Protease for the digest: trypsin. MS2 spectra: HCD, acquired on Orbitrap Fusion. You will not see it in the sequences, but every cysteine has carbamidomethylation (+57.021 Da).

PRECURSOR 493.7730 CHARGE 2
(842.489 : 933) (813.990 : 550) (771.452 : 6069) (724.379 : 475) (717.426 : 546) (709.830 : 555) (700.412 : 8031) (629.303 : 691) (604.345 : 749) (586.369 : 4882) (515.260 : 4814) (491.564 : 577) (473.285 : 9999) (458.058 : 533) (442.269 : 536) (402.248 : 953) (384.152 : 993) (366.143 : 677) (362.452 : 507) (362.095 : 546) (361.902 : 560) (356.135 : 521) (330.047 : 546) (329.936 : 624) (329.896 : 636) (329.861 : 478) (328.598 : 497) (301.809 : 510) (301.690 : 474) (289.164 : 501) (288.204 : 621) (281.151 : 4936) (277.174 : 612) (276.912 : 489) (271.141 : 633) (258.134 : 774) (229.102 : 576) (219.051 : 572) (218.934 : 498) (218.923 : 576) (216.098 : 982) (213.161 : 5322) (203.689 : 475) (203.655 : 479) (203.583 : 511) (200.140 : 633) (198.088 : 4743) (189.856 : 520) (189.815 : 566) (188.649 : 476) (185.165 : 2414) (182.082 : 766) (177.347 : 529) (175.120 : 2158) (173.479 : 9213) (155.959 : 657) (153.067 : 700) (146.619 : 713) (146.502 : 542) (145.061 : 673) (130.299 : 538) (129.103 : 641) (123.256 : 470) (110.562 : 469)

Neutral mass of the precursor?
It is 985.531 Da, since (m/z − 1.00728) × 2 gives that value.

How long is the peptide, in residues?
10 residues.

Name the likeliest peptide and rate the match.
GSAANIANIR (very high, 99%)

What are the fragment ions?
[(175.120, "y1"), (288.204, "y2"), (402.248, "y3"), (473.285, "y4"), (586.369, "y5"), (700.412, "y6"), (771.452, "y7"), (842.489, "y8"), (145.061, "b2"), (216.098, "b3"), (198.088, "b3-H2O"), (384.152, "b5-NH3")]

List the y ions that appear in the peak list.
y1, y2, y3, y4, y5, y6, y7 and y8.

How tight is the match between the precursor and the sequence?
The error is +1.0 ppm relative to the theoretical m/z of 493.7725.